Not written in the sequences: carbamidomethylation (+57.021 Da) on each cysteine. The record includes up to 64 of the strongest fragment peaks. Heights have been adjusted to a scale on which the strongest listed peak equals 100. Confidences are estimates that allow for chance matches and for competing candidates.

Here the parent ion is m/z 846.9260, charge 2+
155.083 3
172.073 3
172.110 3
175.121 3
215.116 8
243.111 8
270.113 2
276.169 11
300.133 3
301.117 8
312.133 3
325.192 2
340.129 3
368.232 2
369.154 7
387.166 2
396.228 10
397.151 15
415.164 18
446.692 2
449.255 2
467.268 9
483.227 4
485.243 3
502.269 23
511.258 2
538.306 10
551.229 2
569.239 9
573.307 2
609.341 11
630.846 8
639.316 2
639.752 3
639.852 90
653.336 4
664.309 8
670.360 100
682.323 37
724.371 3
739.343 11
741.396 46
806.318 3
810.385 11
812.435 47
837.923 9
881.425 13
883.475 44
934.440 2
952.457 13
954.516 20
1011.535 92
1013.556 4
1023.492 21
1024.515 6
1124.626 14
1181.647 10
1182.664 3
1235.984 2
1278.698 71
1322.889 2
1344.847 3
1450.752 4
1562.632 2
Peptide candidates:
1) GGGAGDPGLGAAAAPAPETR	almost certain, 99%
Modifications: none
Elemental formula: C70H113N23O26
Theoretical neutral mass: 1691.8227 Da
Explained intensity: 91%
Protein match: Ras-related protein Rab-32 (RAB32, Q13637)
Location: 3-22
Taxon: Homo sapiens
Measured neutral mass: 1691.837 Da
Fragment matches:
670.360: y6
1011.535: y11
639.852: y14^2
1278.698: y14
812.435: y8
741.396: y7
883.475: y9
682.323: b9
502.269: y4
1023.492: b14
954.516: y10
415.164: b6
397.151: b6-H2O
1124.626: y12
952.457: b13
881.425: b12
739.343: b10
276.169: y2
810.385: b11
1181.647: y13
396.228: internal PGLGA
837.923: p-H2O^2
569.239: b8
467.268: internal PGLGAA
301.117: internal GAGD
215.116: a4
630.846: y14-H2O^2
664.309: b9-H2O
243.111: b4
653.336: y6-NH3
1450.752: y16
172.073: b3
485.243: y4-NH3
155.083: internal PG
300.133: b5
175.121: y1
724.371: y7-NH3
934.440: b13-H2O
387.166: a6
573.307: y5
270.113: internal GDP
551.229: b8-H2O
325.192: internal PGLG

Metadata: The sample derives from Homo sapiens. The fragmentation method was HCD.